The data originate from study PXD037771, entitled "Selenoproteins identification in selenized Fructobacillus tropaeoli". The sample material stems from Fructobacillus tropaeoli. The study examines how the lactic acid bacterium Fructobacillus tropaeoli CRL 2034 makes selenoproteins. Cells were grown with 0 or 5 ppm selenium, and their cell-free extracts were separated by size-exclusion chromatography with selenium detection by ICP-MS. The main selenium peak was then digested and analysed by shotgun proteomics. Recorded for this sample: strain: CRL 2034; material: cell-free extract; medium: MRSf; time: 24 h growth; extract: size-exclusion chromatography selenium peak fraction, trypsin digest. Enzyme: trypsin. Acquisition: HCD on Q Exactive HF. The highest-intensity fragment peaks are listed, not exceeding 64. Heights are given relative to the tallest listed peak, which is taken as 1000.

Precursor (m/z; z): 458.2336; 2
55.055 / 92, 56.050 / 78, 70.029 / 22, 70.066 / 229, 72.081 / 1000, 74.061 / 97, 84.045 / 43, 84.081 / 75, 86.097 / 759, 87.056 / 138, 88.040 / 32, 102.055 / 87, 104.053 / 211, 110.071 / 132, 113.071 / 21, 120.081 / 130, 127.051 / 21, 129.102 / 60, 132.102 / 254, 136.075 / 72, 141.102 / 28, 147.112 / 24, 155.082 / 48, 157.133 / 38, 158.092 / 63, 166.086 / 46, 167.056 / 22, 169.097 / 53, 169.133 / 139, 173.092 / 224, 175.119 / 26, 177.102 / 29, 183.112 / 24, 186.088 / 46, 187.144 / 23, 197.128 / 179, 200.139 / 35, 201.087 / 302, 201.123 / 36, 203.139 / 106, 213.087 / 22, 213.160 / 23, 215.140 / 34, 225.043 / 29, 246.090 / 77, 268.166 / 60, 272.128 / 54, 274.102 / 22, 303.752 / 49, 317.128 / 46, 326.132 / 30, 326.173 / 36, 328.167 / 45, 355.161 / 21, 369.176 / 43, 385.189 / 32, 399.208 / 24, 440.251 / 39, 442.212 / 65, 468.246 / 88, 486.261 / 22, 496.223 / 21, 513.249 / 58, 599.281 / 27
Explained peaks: 70.066: imm(P), 72.081: imm(V), 84.045: imm(E-H2O), 86.097: imm(L/I), 87.056: imm(N), 102.055: imm(E), 104.053: imm(M), 132.102: y1, 141.102: internal AP-CO, 158.092: internal NA-CO, 169.097: internal AP, 169.133: internal PV-CO, 173.092: a2, 186.088: internal NA, 197.128: internal PV, 201.087: b2, 203.139: y2, 246.090: internal MN, 268.166: internal APV, 317.128: internal MNA, 328.167: internal PVM, 369.176: b4, 399.208: internal APVM, 440.251: a5, 442.212: internal PVMN, 468.246: b5, 513.249: internal PVMNA, 599.281: b6
Plausible peptides:
1. AEAPVMNAL - 99%
Mods: none
Formula: C39H66N10O13S
Calculated mass: 914.4532 Da
Error: -0.6 ppm
Backbone bonds with an ion: 6 of 8
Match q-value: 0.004
Precursor neutral mass: 914.453 Da
Residues whose order the peaks leave open: A1-E2, A3-P4